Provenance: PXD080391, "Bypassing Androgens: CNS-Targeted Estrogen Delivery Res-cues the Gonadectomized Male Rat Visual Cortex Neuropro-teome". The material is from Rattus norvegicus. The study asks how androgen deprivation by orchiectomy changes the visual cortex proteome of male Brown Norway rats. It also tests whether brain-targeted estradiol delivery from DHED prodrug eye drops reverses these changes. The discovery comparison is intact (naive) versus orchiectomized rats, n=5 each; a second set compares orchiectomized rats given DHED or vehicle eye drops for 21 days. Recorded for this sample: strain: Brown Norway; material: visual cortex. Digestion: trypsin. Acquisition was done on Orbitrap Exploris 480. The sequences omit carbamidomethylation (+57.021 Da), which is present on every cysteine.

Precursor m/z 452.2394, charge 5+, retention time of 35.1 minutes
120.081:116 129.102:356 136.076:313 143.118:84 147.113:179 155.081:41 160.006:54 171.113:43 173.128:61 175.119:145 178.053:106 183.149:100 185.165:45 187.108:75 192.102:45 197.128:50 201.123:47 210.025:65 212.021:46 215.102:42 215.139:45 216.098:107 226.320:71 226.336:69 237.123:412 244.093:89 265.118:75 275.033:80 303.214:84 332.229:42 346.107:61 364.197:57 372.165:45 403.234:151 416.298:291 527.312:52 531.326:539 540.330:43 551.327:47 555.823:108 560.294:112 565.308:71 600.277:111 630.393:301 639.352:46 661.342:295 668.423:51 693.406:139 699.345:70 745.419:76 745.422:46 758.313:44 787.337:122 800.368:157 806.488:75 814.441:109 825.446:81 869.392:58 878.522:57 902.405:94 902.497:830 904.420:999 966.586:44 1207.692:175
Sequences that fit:
1. TYFSHIDVSPGSAQVKAHGKK (prob. 0.90)
Explained intensity: 27%; Backbone bonds with an ion: 9 of 20; Observed mass: 2256.161 Da
Explained peaks:
imm. F 120.08
y_1-H2O 129.10
imm. Y 136.08
y_1 147.11
internal GSA 216.10
a_2 237.12
b_2 265.12
y_3 332.23
internal FSH 372.17
y_12+++ 403.23
y_10++ 527.31
y_5 540.33
y_11++ 555.82
y_13-NH3++ 639.35
y_6 668.42
y_8-NH3 878.52
y_9 966.59
y_12 1207.69